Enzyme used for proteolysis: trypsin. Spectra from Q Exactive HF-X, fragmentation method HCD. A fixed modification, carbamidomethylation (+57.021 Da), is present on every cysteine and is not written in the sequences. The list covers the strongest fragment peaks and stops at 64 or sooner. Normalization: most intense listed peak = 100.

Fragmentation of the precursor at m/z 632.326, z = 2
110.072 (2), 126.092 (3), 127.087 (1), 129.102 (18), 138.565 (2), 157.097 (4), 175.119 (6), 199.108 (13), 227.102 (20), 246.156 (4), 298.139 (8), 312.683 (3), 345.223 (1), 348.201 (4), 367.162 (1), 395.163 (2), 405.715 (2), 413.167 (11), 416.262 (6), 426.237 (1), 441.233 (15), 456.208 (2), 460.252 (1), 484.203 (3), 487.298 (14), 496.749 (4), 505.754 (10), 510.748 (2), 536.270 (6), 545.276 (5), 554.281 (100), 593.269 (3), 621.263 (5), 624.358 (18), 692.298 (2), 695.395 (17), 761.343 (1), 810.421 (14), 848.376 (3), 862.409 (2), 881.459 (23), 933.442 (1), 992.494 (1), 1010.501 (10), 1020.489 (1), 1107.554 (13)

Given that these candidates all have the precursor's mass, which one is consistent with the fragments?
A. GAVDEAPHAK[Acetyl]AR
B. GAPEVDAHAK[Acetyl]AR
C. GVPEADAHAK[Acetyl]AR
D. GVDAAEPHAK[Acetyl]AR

C
Counting the matched b and y ions gives 7 for A, 11 for B, 16 for C and 10 for D.

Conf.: very strong, 99%
Fragment annotation:
| m/z | ion |
|---|---|
| 175.119 | y_1 |
| 246.156 | y_2 |
| 416.262 | y_3 |
| 487.298 | y_4 |
| 624.358 | y_5 |
| 695.395 | y_6 |
| 348.201 | y_6^2 |
| 810.421 | y_7 |
| 405.715 | y_7^2 |
| 881.459 | y_8 |
| 441.233 | y_8^2 |
| 1010.501 | y_9 |
| 505.754 | y_9^2 |
| 1107.554 | y_10 |
| 554.281 | y_10^2 |
| 157.097 | b_2 |
| 992.494 | y_9-H2O |
| 496.749 | y_9-H2O^2 |
| 536.270 | b_11-H2O^2 |
| 129.102 | a_2 |
| 199.108 | PE-CO internal |
| 227.102 | PE internal |
| 298.139 | PEA internal |
| 413.167 | PEAD internal |
| 484.203 | PEADA internal |
| 621.263 | PEADAH internal |
| 110.072 | immonium H |
| 126.092 | immonium K(ac)-NH3 |